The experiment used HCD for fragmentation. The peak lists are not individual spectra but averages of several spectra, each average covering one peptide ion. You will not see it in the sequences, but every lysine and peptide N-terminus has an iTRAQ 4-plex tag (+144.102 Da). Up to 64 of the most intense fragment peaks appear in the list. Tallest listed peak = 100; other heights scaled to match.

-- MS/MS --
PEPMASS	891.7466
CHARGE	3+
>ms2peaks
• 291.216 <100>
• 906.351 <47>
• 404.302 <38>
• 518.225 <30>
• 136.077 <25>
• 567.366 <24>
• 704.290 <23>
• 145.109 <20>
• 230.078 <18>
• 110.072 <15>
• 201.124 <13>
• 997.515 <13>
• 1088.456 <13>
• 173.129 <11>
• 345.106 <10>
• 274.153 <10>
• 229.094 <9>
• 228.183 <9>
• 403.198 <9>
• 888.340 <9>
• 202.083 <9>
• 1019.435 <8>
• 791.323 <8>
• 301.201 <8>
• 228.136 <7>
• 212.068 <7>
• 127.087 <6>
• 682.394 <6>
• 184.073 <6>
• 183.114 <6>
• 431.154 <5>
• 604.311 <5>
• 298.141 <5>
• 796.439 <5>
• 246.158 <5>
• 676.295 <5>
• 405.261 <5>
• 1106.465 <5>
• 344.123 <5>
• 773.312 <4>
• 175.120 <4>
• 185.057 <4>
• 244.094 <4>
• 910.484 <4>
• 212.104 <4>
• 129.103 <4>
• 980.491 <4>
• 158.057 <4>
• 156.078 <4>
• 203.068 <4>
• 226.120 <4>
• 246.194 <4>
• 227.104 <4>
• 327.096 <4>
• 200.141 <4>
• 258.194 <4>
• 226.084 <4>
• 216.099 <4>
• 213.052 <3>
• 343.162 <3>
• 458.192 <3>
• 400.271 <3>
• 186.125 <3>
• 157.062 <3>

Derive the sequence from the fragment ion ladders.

For the precursor at m/z 891.7466 in charge state 3+, the neutral mass is 2672.218 Da.

y-ion ladder, read starting at the C-terminus, from H2O plus a proton (19.018):
y1 291.216: +272.198 = K(+144.10)
y2 404.302: +113.086 = L/I
y3 567.366: +163.064 = Y
y4 682.394: +115.028 = D
y5 796.439: +114.045 = N
y6 910.484: +114.045 = N
y7 997.515: +87.031 = S
Between the last y ion and the whole peptide (MH+): 1675.71 = an unread stretch

b series, reading in from the N-terminus, initial value a proton (1.007):
b1 274.153: +273.146 = E with the terminal +144.10
b2 403.198: +129.045 = E
b3 518.225: +115.027 = D
b 704.290: +186.065 = a gap consistent with W, or A + D, or E + G
b 791.323: +87.033 = S
b 906.351: +115.028 = D
b 1019.435: +113.084 = L/I
b 1106.465: +87.030 = S

Between the cleavages of b 1106.465 and y 997.515, by the precursor mass: 570.25 = an unread stretch

Result: EED[186.065 Da]SDLS[570.25 Da]SNNDYLK, incomplete where a mass is shown. I and L are not distinguished.

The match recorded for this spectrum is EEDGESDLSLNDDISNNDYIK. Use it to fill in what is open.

GE weighs 186.064, for the gap of 186.065.
LNDDI weighs 570.265, for the gap of 570.25.
Total: 2672.218 Da calculated, 2672.218 Da from the precursor.

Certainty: very high, 99%
Peak identities: 291.216 y_1 | 404.302 y_2 | 567.366 y_3 | 682.394 y_4 | 796.439 y_5 | 910.484 y_6 | 997.515 y_7 | 274.153 b_1 | 403.198 b_2 | 518.225 b_3 | 704.290 b_5 | 791.323 b_6 | 906.351 b_7 | 1019.435 b_8 | 1106.465 b_9 | 980.491 y_7-NH3 | 604.311 y_9-H2O(2+) | 773.312 b_6-H2O | 888.340 b_7-H2O | 1088.456 b_9-H2O | 246.158 a_1 | 676.295 a_5 | 173.129 LS-CO internal | 183.114 LS-H2O internal | 184.073 SN-H2O internal | 185.057 SD-H2O internal | 200.141 LN-CO internal | 201.124 LS internal | 202.083 SN internal | 203.068 SD internal | 228.136 LN internal | 229.094 NN internal | 230.078 ND internal | 343.162 LND internal | 344.123 NND internal | 345.106 NDD internal | 431.154 SNND internal | 458.192 LNDD internal | 136.077 imm(Y) | 145.109 tag ion